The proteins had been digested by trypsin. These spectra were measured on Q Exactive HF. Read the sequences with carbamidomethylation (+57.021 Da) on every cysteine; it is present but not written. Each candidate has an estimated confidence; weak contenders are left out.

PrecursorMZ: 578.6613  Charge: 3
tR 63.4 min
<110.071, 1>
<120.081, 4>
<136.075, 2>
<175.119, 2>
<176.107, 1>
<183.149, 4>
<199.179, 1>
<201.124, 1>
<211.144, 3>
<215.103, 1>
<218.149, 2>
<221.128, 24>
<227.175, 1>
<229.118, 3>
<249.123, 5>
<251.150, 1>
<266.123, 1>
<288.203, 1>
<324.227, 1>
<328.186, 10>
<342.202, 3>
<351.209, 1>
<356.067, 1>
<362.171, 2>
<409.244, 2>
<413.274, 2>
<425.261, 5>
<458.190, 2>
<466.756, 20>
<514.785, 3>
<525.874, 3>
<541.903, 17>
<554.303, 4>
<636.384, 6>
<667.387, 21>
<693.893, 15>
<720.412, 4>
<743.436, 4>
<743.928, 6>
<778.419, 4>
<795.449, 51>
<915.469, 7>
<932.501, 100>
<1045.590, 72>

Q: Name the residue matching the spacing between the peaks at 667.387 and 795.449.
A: The peaks are 128.062 apart, matching glutamine (Q) with residue mass 128.059.

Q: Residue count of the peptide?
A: It contains 14 residues.

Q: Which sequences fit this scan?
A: TFVDLIIHQIEHLR
Assignment confidence: confident, 99%

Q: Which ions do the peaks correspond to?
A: 110.071 [immonium H]; 120.081 [immonium F]; 175.119 [y1]; 199.179 [internal LI-CO]; 201.124 [internal DL-CO]; 215.103 [internal VD]; 221.128 [a2]; 227.175 [internal LI]; 229.118 [internal DL]; 249.123 [b2]; 251.150 [internal IH]; 266.123 [internal HQ]; 288.203 [y2]; 328.186 [internal VDL]; 342.202 [internal DLI]; 362.171 [internal FVD]; 425.261 [y3]; 466.756 [y7^2+]; 514.785 [y8-NH3^2+]; 554.303 [y4]; 636.384 [y10^2+]; 667.387 [y5]; 693.893 [y11^2+]; 743.436 [y12^2+]; 778.419 [y6-NH3]; 795.449 [y6]; 915.469 [y7-NH3]; 932.501 [y7]; 1045.590 [y8]

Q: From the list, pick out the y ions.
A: y1, y2, y3, y4, y5, y6, y7, y8, y10, y11 and y12.

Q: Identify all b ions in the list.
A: b2.

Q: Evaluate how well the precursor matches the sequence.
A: The error is -0.2 ppm relative to the theoretical m/z of 578.6614.

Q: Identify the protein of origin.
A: UTP--glucose-1-phosphate uridylyltransferase (PPAR00522_LOCUS8569, A0A7S0UYF8, Polytomella parva), residues 103 to 116.